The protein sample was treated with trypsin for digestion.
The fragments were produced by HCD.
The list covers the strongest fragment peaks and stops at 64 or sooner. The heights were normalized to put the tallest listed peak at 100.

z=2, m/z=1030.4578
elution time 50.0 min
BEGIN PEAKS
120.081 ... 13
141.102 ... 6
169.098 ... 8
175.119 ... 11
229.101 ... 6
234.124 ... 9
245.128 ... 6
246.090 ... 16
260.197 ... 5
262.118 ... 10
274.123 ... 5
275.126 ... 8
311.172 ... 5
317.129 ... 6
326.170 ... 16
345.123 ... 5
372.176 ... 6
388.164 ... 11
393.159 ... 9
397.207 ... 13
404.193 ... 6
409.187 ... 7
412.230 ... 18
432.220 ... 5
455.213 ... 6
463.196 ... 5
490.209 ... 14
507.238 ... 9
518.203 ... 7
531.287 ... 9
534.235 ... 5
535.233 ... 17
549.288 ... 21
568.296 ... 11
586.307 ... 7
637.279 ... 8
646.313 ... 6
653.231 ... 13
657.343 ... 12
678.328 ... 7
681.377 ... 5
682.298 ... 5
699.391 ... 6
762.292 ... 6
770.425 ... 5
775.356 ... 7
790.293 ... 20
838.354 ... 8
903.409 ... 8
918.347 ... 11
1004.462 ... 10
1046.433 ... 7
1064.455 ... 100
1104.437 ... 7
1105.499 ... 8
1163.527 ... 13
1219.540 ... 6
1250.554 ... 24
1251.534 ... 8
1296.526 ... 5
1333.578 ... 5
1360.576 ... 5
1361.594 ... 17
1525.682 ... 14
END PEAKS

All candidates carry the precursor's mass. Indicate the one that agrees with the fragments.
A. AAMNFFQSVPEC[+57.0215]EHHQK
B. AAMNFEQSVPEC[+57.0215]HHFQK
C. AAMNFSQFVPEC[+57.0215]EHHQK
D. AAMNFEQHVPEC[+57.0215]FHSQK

AAMNFFQSVPEC[+57.0215]EHHQK, choice A. Compare the matched b and y ions: 12 for A, 4 for B, 10 for C and 4 for D.

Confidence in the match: 99%
Peaks accounted for: 1064.46 = y8, 1250.55 = y10, 549.29 = y4, 790.29 = int(PEC[+57.0215]EHH), 412.23 = y3, 1361.59 = y11-NH3, 535.23 = b5, 326.17 = int(VPE), 246.09 = int(MN), 1525.68 = y12, 120.08 = imm(F), 653.23 = int(PEC[+57.0215]EH), 1163.53 = y9, 388.16 = b4, 262.12 = int(NF), 234.12 = int(NF-CO), 393.16 = int(MNF), 507.24 = a5, 838.35 = y6, 275.13 = int(HH), 1046.43 = y8-H2O, 409.19 = int(NFF), 678.33 = y5, 518.20 = b5-NH3, 317.13 = int(AMN), 682.30 = b6, 274.12 = b3